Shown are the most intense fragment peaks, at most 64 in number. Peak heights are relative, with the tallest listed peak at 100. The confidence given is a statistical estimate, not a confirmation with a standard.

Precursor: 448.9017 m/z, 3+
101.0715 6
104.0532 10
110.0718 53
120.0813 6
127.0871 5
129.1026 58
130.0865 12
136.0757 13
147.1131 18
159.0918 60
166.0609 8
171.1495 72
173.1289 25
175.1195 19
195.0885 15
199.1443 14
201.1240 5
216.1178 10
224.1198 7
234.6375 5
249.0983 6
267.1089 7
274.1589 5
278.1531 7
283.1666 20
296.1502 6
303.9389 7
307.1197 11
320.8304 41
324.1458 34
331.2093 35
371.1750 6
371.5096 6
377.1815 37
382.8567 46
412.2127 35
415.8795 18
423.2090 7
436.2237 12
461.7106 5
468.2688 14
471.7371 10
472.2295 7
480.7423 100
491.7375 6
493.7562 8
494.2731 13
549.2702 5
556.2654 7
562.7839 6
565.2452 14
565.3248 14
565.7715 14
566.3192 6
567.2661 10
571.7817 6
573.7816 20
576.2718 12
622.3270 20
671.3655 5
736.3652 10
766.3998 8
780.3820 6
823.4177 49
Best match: VVWHGSNPHGVR
Conf.: firm
Alternatives: none in contention
PTMs: none; Chemical formula: C60H89N21O15; Monoisotopic mass: 1343.6847 Da; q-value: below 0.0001; Source protein: Collagen alpha-1(XV) chain (Col15a1, O35206); Location: 1301-1312; Order not shown by the fragments: S6-N7, G10-V11
Fragment matches: 110.07 -> imm H, 159.09 -> imm W, 171.15 -> a2+, 175.12 -> y1+, 195.09 -> int. HG, 199.14 -> b2+, 234.64 -> y4++, 283.17 -> y5++, 296.15 -> int. WH-CO, 320.83 -> y9+++, 324.15 -> int. WH, 331.21 -> y3+, 382.86 -> y10+++, 412.21 -> y8++, 415.88 -> y11+++, 468.27 -> y4+, 471.74 -> y9-H2O++, 472.23 -> y9-NH3++, 480.74 -> y9++, 565.32 -> y5+, 573.78 -> y10++, 766.40 -> y7+, 780.38 -> b7+, 823.42 -> y8+
Further peaks fit a co-eluting peptide: VKEHINSVSAMK, 3+, precursor 448.24. Ions: 147.11 -> y1+, 278.15 -> y2+, 436.22 -> y4+, 494.27 -> b4+, 622.33 -> y6+, 736.37 -> y7+

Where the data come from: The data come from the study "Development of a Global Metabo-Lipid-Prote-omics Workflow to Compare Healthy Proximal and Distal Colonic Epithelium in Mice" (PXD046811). The biological material was derived from Mus musculus. Sample details: genotype: wild type; health: healthy. Enzyme: trypsin. Precursors were fragmented using HCD; instrument: Q Exactive HF-X.